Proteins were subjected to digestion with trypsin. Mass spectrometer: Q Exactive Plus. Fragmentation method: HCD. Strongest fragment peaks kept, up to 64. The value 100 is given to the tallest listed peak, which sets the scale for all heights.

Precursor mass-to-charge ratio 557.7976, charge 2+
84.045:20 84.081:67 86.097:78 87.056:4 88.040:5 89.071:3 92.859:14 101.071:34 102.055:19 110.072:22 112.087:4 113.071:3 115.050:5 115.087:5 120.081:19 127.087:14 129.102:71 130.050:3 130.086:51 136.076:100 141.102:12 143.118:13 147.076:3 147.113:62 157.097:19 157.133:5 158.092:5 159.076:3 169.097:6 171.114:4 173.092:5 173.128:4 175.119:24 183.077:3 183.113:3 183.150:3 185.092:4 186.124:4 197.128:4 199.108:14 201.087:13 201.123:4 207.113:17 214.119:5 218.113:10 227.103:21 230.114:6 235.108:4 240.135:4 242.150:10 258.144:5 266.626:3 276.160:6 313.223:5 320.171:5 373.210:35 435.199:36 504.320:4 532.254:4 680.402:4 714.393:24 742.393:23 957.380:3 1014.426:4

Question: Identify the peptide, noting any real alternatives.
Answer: YRDPPLPEK
Confidence: very high, 99%

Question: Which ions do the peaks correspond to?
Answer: E-H2O immonium (84.045) | K-NH3 immonium (84.081) | L/I immonium (86.097) | D immonium (88.040) | E immonium (102.055) | R-NH3 immonium (112.087) | y(1)-H2O+ (129.102) | y(1)-NH3+ (130.086) | Y immonium (136.076) | y(1)+ (147.113) | PE-CO internal (199.108) | PE internal (227.103) | y(2)-H2O+ (258.144) | b(4)++ (266.626) | y(2)+ (276.160) | b(2)+ (320.171) | y(3)+ (373.210) | b(3)+ (435.199) | b(4)+ (532.254) | y(6)+ (680.402) | a(6)+ (714.393) | b(6)+ (742.393)